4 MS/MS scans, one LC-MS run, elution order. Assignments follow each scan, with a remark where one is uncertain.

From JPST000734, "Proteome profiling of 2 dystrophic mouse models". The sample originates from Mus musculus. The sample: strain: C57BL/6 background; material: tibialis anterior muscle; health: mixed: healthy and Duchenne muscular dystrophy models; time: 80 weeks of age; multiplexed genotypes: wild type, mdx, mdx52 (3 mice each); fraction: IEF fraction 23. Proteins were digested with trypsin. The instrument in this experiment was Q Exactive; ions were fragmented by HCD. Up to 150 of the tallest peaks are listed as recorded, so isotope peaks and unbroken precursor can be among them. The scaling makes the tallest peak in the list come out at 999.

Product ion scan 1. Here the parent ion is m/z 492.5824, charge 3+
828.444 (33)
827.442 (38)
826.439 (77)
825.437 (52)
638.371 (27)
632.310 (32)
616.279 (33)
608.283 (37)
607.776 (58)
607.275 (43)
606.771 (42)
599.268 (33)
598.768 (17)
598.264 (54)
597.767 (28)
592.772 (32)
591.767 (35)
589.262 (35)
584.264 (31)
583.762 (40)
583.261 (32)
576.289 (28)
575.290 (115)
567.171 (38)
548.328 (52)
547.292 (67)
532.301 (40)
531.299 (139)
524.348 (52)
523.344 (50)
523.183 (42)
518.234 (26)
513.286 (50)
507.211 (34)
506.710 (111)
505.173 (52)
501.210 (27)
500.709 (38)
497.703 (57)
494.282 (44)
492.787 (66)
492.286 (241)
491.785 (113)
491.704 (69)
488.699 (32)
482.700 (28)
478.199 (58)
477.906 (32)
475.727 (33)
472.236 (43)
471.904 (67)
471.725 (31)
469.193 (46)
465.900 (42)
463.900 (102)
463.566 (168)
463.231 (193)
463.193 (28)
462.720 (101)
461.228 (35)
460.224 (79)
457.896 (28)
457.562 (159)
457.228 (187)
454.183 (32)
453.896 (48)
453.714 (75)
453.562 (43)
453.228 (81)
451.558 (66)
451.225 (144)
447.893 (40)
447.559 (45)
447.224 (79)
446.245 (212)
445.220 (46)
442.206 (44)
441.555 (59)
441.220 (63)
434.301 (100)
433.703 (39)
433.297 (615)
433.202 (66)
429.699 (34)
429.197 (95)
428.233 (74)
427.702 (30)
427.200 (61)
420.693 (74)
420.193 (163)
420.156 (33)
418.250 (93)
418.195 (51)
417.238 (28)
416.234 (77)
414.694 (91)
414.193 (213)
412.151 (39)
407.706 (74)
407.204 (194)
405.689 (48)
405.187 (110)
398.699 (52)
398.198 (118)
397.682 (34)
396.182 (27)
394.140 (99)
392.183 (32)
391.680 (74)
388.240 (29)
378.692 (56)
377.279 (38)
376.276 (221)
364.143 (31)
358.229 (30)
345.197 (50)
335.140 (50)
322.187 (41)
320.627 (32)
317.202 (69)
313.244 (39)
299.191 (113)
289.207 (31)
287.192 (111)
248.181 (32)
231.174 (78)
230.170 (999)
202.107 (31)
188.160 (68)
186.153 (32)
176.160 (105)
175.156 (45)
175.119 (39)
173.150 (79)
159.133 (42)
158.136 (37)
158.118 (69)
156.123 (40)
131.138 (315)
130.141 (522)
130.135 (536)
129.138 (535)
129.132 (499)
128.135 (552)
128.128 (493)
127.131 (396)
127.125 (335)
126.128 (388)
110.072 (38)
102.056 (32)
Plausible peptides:
1. (tmt)-SEETTIDGK(tmt), carrying a calcium ion in place of two protons (+37.947 Da) at an undetermined site (90%)
Protein's organism: Mus musculus
Fragment assignments: 376.276 is y1 +K(tmt), 433.297 is y2 +G, 451.225 is y6++, 317.202 is b1 +(tmt)-S, 446.245 is b2 +E, 575.290 is b3 +E, 428.233 is b2-H2O, 289.207 is a1, 418.250 is a2, 547.292 is a3, 102.056 is imm. E, 230.170 is whole tag, 126.128 is tag reporter, 127.125 is tag reporter, 127.131 is tag reporter, 128.128 is tag reporter, 128.135 is tag reporter, 129.132 is tag reporter, 129.138 is tag reporter, 130.135 is tag reporter, 130.141 is tag reporter, 131.138 is tag reporter, 231.174 is whole tag 13C, 377.279 is y1 13C, 434.301 is y2 13C, 576.289 is b3 13C

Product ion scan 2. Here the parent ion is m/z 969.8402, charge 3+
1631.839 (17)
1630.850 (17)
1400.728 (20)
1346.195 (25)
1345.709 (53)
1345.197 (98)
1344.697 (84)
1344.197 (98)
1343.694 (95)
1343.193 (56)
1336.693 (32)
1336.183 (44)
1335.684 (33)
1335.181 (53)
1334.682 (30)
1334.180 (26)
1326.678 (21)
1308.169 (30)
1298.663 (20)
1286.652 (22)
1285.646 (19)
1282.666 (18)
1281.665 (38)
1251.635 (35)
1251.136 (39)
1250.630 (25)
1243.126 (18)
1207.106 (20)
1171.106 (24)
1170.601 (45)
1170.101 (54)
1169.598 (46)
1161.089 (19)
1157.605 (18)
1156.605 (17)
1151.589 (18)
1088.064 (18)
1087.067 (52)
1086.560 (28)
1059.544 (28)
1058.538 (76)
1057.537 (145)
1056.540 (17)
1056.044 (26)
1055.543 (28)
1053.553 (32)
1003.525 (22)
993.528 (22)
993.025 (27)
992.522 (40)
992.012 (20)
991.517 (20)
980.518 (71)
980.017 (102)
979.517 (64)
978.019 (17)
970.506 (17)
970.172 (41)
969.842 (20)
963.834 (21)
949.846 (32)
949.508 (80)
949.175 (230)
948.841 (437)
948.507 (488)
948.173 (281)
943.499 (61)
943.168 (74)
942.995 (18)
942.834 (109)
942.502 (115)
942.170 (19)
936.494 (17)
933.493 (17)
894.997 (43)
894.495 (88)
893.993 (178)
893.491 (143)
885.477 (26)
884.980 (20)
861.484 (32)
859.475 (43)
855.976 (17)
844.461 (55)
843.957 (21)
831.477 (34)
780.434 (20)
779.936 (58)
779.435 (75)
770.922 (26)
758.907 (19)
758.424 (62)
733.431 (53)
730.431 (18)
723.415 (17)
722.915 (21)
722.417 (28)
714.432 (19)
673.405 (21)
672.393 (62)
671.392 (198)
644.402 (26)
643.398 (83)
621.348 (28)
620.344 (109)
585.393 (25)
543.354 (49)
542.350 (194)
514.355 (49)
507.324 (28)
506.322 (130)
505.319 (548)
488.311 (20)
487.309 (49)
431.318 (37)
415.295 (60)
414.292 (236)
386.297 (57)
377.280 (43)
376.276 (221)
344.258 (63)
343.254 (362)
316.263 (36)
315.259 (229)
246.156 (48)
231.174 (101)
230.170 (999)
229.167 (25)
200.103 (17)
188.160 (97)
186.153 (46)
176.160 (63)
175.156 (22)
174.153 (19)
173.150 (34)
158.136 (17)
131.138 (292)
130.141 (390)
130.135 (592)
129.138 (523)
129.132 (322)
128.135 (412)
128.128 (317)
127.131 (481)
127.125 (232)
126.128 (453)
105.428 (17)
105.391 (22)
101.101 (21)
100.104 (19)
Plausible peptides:
1. (tmt)-LAQESTM(ox)DVEN(-nh3)DK(tmt)QQLDEK(tmt) (25%)
2. (tmt)-LAQESTM(ox)DVENDK(tmt)Q(-nh3)QLDEK(tmt) (10%)
Fragment assignments, assuming the first: 376.276 is y1 +K(tmt), 505.319 is y2 +E, 620.344 is y3 +D, 733.431 is y4 +L, 861.484 is y5 +Q, 343.254 is b1 +(tmt)-L, 414.292 is b2 +A, 542.350 is b3 +Q, 671.392 is b4 +E, 758.424 is b5 +S, 859.475 is b6 +T, 487.309 is y2-H2O, 722.417 is y8-H2O++, 770.922 is y9-H2O++, 884.980 is y11-H2O++, 885.477 is y11-NH3++, 1057.537 is b8-CH4SO, 1156.605 is b9-CH4SO, 1285.646 is b10-CH4SO, 315.259 is a1, 386.297 is a2, 514.355 is a3, 643.398 is a4, 730.431 is a5, 831.477 is a6, 948.507 is p-CH4SO+++, 963.834 is p-H2O+++, 200.103 is AQ internal, 230.170 is whole tag, 126.128 is tag reporter, 127.125 is tag reporter, 127.131 is tag reporter, 128.128 is tag reporter, 128.135 is tag reporter, 129.132 is tag reporter, 129.138 is tag reporter, 130.135 is tag reporter, 130.141 is tag reporter, 131.138 is tag reporter, 231.174 is whole tag 13C, 316.263 is a1 13C, 344.258 is b1 13C, 377.280 is y1 13C, 415.295 is b2 13C, 488.311 is y2-H2O 13C, 506.322 is y2 13C, 507.324 is y2 13C2, 543.354 is b3 13C, 621.348 is y3 13C, 644.402 is a4 13C, 672.393 is b4 13C, 722.915 is y8-H2O++ 13C, 723.415 is y8-H2O++ 13C2, 948.841 is p-CH4SO+++ 13C, 949.175 is p-CH4SO+++ 13C2, 949.508 is p-CH4SO+++ 13C3, 1058.538 is b8-CH4SO 13C, 1059.544 is b8-CH4SO 13C2, 1157.605 is b9-CH4SO 13C, 1286.652 is b10-CH4SO 13C

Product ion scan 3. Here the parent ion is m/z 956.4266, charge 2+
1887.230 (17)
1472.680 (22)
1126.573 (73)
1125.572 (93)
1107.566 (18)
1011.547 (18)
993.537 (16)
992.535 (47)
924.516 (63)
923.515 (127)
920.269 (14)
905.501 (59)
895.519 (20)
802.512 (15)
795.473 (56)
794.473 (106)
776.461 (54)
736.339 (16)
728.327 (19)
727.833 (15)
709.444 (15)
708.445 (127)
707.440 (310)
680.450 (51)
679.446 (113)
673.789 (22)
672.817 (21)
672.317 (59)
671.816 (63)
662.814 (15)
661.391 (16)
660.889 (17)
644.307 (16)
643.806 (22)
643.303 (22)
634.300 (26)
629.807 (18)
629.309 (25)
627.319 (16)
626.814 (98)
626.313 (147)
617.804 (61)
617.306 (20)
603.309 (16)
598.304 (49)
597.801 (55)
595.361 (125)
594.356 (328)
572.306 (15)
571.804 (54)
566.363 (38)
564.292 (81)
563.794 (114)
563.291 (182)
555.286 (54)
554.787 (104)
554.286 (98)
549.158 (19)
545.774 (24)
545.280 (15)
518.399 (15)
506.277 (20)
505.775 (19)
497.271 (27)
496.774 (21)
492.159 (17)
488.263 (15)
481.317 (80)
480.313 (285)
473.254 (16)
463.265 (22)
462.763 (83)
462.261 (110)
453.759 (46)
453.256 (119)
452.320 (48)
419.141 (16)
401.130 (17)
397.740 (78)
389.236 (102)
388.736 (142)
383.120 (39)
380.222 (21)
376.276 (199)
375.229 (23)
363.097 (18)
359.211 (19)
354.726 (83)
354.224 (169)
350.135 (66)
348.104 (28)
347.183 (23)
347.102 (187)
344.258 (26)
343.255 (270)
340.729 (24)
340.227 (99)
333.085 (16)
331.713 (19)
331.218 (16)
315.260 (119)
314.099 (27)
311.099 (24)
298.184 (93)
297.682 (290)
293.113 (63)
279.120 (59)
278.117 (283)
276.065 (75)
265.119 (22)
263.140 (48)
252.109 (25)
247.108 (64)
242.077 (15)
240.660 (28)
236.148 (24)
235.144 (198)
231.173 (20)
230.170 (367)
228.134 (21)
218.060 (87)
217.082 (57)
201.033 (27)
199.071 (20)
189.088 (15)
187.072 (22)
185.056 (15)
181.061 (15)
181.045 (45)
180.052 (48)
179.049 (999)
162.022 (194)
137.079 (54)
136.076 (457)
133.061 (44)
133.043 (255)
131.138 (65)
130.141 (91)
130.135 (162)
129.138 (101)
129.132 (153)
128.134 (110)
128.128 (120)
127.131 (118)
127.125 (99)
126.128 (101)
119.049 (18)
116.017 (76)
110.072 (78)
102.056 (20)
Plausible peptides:
1. (tmt)-IHNLSESDC(cam)GEYVC(cam) (99%)
Modified residues: a TMT 6/10/11-plex tag on the N-terminus, carbamidomethylation on C9 and carbamidomethylation on C14 | Calculated monoisotopic mass: 1910.8342 Da | Precursor mass error: +2.3 ppm | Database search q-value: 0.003 | Protein's organism: Mus musculus
Fragment assignments: 179.049 is y1 +C(cam), 278.117 is y2 +V, 343.255 is b1 +(tmt)-I, 480.313 is b2 +H, 594.356 is b3 +N, 707.440 is b4 +L, 794.473 is b5 +S, 923.515 is b6 +E, 505.775 is b7++ +S, 1125.572 is b8 +D, 563.291 is b8++, 643.303 is b9++ +C(cam), 671.816 is b10++ +G, 736.339 is b11++ +E, 776.461 is b5-H2O, 905.501 is b6-H2O, 992.535 is b7-H2O, 496.774 is b7-H2O++, 1107.566 is b8-H2O, 554.286 is b8-H2O++, 634.300 is b9-H2O++, 662.814 is b10-H2O++, 315.260 is a1, 452.320 is a2, 566.363 is a3, 679.446 is a4, 895.519 is a6, 187.072 is GE internal, 189.088 is SE-CO internal, 199.071 is SE-H2O internal, 217.082 is SE internal, 218.060 is C(cam)G internal, 228.134 is NL internal, 235.144 is YV-CO internal, 252.109 is HN internal, 263.140 is YV internal, 265.119 is EY-CO internal, 276.065 is DC(cam) internal, 293.113 is EY internal, 333.085 is DC(cam)G internal, 347.102 is C(cam)GE internal, 350.135 is GEY internal, 363.097 is SDC(cam) internal, 419.141 is SESD internal, 102.056 is imm. E, 110.072 is imm. H, 133.043 is imm. C(cam), 136.076 is imm. Y, 230.170 is whole tag, 126.128 is tag reporter, 127.125 is tag reporter, 127.131 is tag reporter, 128.128 is tag reporter, 128.134 is tag reporter, 129.132 is tag reporter, 129.138 is tag reporter, 130.135 is tag reporter, 130.141 is tag reporter, 131.138 is tag reporter, 137.079 is imm. Y 13C, 180.052 is y1 13C, 231.173 is whole tag 13C, 236.148 is YV-CO internal 13C, 279.120 is y2 13C, 344.258 is b1 13C, 348.104 is C(cam)GE internal 13C, 481.317 is b2 13C, 506.277 is b7++ 13C, 554.787 is b8-H2O++ 13C, 555.286 is b8-H2O++ 13C2, 563.794 is b8++ 13C, 564.292 is b8++ 13C2, 595.361 is b3 13C, 643.806 is b9++ 13C, 644.307 is b9++ 13C2, 672.317 is b10++ 13C, 672.817 is b10++ 13C2, 680.450 is a4 13C, 708.445 is b4 13C, 709.444 is b4 13C2, 795.473 is b5 13C, 924.516 is b6 13C, 993.537 is b7-H2O 13C, 1126.573 is b8 13C

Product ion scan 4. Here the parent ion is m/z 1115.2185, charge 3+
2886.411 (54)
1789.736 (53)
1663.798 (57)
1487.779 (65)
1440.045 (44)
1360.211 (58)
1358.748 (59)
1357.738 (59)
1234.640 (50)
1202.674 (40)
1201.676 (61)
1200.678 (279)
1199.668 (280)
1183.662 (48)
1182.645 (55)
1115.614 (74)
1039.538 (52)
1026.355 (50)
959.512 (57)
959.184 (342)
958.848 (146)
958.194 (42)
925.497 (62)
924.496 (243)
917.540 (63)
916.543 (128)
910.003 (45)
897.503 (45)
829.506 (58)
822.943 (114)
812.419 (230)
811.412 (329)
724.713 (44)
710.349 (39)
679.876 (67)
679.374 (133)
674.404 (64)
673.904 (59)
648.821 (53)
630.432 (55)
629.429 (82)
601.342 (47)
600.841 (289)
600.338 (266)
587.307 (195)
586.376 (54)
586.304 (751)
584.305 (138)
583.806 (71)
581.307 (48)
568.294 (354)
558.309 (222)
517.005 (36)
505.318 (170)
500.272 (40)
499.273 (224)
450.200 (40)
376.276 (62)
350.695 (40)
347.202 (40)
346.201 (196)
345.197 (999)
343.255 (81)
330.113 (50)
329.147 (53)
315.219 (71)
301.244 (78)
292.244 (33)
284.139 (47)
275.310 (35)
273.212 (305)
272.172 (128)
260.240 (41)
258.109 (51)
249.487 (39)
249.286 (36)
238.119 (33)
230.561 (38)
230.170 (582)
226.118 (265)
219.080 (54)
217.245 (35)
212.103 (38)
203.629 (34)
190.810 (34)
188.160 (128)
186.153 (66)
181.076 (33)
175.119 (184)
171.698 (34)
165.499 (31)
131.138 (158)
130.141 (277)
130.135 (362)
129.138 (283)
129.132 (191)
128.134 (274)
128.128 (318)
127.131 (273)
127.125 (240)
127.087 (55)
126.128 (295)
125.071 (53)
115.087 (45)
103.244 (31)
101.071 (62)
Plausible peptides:
1. (tmt)-DPGSPQLN(deam)QEAM(ox)ADGVEGTPWSAEK(tmt)PR isolated at M+1 (85%)
Modified residues: a TMT 6/10/11-plex tag on the N-terminus, deamidation on N8, oxidation on M12 and a TMT 6/10/11-plex tag on K25 | Calculated monoisotopic mass: 3341.6240 Da | Protein's organism: Mus musculus
Fragment assignments: 175.119 is y1 +R, 272.172 is y2 +P, 629.429 is y3 +K(tmt), 315.219 is y3++, 829.506 is y5 +AE, 916.543 is y6 +S, 1199.668 is y8 +PW, 600.338 is y8++, 1357.738 is y10 +GT, 679.374 is y10++, 345.197 is b1 +(tmt)-D, 499.273 is b3 +PG, 586.304 is b4 +S, 811.412 is b6 +PQ, 924.496 is b7 +L, 1039.538 is b8 +N(deam), 1182.645 is y8-NH3, 568.294 is b4-H2O, 558.309 is a4, 219.080 is AM(ox) internal, 226.118 is PQ internal, 258.109 is QE internal, 284.139 is PW internal, 329.147 is QEA internal, 101.071 is imm. Q, 230.170 is whole tag, 126.128 is tag reporter, 127.125 is tag reporter, 127.131 is tag reporter, 128.128 is tag reporter, 128.134 is tag reporter, 129.132 is tag reporter, 129.138 is tag reporter, 130.135 is tag reporter, 130.141 is tag reporter, 131.138 is tag reporter, 346.201 is b1 13C, 347.202 is b1 13C2, 500.272 is b3 13C, 587.307 is b4 13C, 600.841 is y8++ 13C, 601.342 is y8++ 13C2, 630.432 is y3 13C, 679.876 is y10++ 13C, 812.419 is b6 13C, 917.540 is y6 13C, 925.497 is b7 13C, 1200.678 is y8 13C, 1201.676 is y8 13C2, 1202.674 is y8 13C3, 1358.748 is y10 13C